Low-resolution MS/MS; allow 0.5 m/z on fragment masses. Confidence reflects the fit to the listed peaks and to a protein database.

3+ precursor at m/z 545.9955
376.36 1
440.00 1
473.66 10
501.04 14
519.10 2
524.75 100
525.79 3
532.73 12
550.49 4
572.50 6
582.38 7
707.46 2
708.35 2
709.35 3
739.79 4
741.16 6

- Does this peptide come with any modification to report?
  Yes. Modification list: a TMT 6/10/11-plex tag on the N-terminus, a TMT 6/10/11-plex tag on K1, oxidation on M4 and a TMT 6/10/11-plex tag on K9.

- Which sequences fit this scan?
  [+229.1629]-K[+229.1629]GSM[+15.9949]ADVPK[+229.1629], near certain, 98%

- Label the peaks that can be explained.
  y1 = 376.36, y2 = 473.66, b6^2+ = 532.73, y3 = 572.50, b7^2+ = 582.38

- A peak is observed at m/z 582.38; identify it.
  Ion: b7^2+. m/z: 582.38. Corresponds to the first 7 residues (KGSMADV), charge 2+.

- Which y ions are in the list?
  y1, y2 and y3.